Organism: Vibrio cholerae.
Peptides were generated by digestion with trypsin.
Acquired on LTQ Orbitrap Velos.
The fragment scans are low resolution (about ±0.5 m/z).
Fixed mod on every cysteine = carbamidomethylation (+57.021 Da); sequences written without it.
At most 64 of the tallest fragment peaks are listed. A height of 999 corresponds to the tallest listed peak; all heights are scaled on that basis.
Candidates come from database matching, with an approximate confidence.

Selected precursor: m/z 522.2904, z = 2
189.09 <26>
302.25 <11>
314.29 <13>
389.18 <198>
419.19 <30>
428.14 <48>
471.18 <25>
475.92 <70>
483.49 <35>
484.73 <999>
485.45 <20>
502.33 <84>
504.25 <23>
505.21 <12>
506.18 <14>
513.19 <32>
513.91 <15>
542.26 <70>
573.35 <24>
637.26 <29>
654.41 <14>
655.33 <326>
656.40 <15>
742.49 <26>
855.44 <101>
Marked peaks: y2 (189.09); y3 (302.25); y4 (389.18); y5 (502.33); y6 (573.35); b5 (471.18); b6 (542.26); b7 (655.33); b8 (742.49); b9 (855.44); b7-H2O (637.26); prec-H2O++ (513.19); b7 isotope (656.40)
Rank 1: QSPSAALSLLG
Probability correct: 99%
Modifications: none
Molecular formula: C45H78N12O16
Theoretical neutral mass: 1042.5659 Da
Taxon: Vibrio cholerae
Measured neutral mass: 1042.566 Da
Residues whose order the peaks leave open: Q1-A5, L10-G11